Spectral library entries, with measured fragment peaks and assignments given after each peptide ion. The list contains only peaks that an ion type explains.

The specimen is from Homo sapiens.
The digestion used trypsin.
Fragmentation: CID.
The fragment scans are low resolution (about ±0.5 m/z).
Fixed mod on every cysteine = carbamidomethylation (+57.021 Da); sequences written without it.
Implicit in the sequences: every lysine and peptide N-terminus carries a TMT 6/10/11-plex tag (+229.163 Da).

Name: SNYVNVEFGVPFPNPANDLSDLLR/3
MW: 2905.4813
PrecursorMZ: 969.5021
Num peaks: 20
594.24 37 b3
662.67 118 y12++
670.08 217 b10++
693.21 59 b4
785.22 999 y14++
807.32 60 b5
863.39 217 y16++
906.44 118 b6
907.60 44 b6 isotope
936.98 115 y17++ or b15-H2O++
945.53 31 y8
1113.43 91 y10
1114.32 34 y10 isotope
1239.45 65 b9
1240.49 42 b9 isotope
1324.55 61 y12
1338.64 314 b10
1568.76 190 y14
1582.81 60 b12
1583.84 62 b12 isotope
Confidence in the match: 0.99

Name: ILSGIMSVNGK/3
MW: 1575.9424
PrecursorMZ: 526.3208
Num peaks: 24
274.16 26 y3++
323.70 35 y4++
357.34 35 b5++
367.13 23 y5++
376.23 97 y1
377.23 17 y1 isotope
422.70 68 b6++
433.26 313 y2
457.34 149 b7-H2O++
466.28 217 b7++
506.80 999 b8-H2O++
515.82 182 b8++
517.52 146 y8++
520.28 130 prec-H2O+++
547.24 607 y3
548.20 113 y3 isotope
601.45 67 b10++
646.25 33 y4
713.40 125 b5
714.44 17 b5 isotope
844.34 86 b6
845.37 32 b6 isotope
913.47 82 b7-H2O
914.53 24 b7-H2O isotope
Confidence in the match: 0.99

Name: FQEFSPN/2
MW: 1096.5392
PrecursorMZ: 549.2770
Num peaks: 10
213.13 40 y2-NH3
230.10 461 y2
317.04 120 y3
505.15 18 b2
540.31 271 prec-H2O++
634.37 34 b3
781.28 166 b4
782.38 21 b4 isotope
850.31 26 b5-H2O
868.46 999 b5
Confidence in the match: 0.98

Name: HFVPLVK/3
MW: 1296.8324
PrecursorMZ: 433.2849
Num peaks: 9
307.56 86 b3++
343.58 999 y4++
376.29 217 y1
377.40 51 y1 isotope
412.72 110 b5++
475.21 87 y2
514.19 22 b2
613.27 265 b3
685.34 42 y4
Confidence in the match: 0.95